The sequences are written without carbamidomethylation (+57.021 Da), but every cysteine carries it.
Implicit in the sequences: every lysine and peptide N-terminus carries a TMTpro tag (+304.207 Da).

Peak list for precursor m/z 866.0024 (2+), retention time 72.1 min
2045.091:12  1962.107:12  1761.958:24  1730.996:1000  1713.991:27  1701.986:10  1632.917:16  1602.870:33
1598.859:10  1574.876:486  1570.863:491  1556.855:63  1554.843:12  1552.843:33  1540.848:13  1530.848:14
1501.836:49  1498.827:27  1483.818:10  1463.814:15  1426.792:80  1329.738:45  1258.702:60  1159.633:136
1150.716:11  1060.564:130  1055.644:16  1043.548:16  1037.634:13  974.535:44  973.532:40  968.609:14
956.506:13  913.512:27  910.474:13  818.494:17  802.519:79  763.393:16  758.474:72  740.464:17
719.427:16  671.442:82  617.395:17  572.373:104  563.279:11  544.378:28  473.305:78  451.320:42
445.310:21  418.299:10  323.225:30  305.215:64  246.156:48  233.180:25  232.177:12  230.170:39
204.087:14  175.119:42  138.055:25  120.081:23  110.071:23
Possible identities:
#1 PAVVSPLSLSTEAR: almost certain
PTMs: only the fixed ones
Formula: C70[13C]7H132N18[15N]2O24
Intensity explained: 53%
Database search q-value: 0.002
Observed mass: 1729.990 Da
Residues whose order the peaks leave open: P6-L7, S10-E12
Annotated peaks:
* 1731.00 = prec
* 1159.63 = y11
* 1060.56 = y10
* 572.37 = b3
* 671.44 = b4
* 473.31 = b2
* 758.47 = b5
* 305.22 = cleaved tag
* 1258.70 = y12
* 246.16 = y2
* 1329.74 = y13
* 974.54 = y9 iso1
* 175.12 = y1
* 973.53 = y9
* 544.38 = a3
* 445.31 = a2
* 740.46 = b5-H2O
* 763.39 = y7
* 1055.64 = b8
* 968.61 = b7
* 956.51 = y9-NH3
* 1037.63 = b8-H2O
* 563.28 = y5
* 1150.72 = b9-H2O

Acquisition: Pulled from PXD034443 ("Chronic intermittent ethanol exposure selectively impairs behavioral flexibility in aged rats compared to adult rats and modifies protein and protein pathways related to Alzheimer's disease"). Organism: Rattus norvegicus. Conditions of this sample: material: hippocampus; time: aged (70 weeks old at start); tmt mix: ethanol gavage and water gavage rats; fraction: 9. Cleavage enzyme: trypsin. Note that the instrument was Q Exactive HF.